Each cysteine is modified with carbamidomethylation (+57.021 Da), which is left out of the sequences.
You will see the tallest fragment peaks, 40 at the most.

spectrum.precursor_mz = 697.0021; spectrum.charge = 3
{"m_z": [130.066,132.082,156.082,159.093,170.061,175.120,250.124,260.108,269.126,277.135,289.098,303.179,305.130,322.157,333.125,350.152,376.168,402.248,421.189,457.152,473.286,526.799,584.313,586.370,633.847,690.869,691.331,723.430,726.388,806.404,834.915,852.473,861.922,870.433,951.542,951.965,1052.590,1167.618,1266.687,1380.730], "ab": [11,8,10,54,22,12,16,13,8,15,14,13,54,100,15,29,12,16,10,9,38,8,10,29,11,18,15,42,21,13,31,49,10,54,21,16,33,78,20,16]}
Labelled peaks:
- y1 +R, 175.120
- y2 +Q, 303.179
- y3 +V, 402.248
- y4 +A, 473.286
- y5 +L, 586.370
- y6 +H, 723.430
- y7 +E, 852.473
- y8 +V, 951.542
- y9 +T, 1052.590
- y9++, 526.799
- y10 +D, 1167.618
- y10++, 584.313
- y11 +V, 1266.687
- y11++, 633.847
- y12 +N, 1380.730
- y12++, 690.869
- y13++ +A, 726.388
- y14++ +C, 806.404
- y15++ +G, 834.915
- y16++ +A, 870.433
- y17++ +Y, 951.965
- b2 +WY, 350.152
- b3 +A, 421.189
- y16-NH3++, 861.922
- a2, 322.157
- parent-NH3+++, 691.331
- int(AGC), 289.098
- W immonium, 159.093
Likeliest peptide: WYAGCANVDTVEHLAVQR 99%
PTMs: only the fixed ones
Formula: C91H137N27O28S
Precursor mass error: -0.1 ppm
Organism: Kuenenia stuttgartiensis

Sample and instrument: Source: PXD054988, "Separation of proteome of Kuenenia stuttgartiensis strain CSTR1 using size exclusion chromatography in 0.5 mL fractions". Species of origin: Candidatus Kuenenia stuttgartensis. The sample: run type: fraction series; strain: CSTR1; material: cell extract; extract: size exclusion fraction F18 (0.5 mL); fraction: F18. The digesting enzyme was trypsin. Setup: Orbitrap Fusion, HCD.